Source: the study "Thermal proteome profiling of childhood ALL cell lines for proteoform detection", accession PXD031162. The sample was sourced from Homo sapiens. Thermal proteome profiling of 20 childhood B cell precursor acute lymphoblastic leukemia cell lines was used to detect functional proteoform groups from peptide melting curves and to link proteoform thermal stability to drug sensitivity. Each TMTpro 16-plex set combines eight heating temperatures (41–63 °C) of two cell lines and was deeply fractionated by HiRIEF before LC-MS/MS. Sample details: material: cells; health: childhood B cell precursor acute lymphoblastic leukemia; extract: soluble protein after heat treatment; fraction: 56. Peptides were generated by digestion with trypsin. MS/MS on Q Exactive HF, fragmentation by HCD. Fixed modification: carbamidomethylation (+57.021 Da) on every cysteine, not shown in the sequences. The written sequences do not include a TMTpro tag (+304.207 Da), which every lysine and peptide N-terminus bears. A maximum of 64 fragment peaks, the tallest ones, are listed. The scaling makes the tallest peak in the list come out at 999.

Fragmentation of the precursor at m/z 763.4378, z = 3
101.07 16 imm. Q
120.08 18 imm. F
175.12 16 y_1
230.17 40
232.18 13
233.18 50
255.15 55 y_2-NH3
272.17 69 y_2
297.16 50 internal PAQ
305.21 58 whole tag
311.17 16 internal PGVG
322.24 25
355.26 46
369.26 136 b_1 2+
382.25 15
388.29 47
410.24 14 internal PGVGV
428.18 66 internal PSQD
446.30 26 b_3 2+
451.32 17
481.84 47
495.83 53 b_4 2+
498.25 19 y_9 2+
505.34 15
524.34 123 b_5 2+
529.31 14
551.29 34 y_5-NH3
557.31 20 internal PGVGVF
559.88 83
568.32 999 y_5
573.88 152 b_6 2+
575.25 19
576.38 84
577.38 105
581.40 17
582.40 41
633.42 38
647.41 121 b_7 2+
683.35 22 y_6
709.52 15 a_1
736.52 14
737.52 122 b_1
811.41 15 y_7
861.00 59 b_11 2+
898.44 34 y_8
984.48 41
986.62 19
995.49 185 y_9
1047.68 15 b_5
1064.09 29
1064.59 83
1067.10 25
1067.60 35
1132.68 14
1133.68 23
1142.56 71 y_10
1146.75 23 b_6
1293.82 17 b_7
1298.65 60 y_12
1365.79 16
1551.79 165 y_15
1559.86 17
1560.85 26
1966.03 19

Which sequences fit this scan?
1. KPGVGVFPSQDPAQPR, probability 0.99

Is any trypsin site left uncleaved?
None were missed.

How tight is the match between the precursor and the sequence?
Calculated m/z 763.4384 implies an error of -0.8 ppm.

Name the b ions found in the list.
b1, b3, b4, b5, b6, b7 and b11.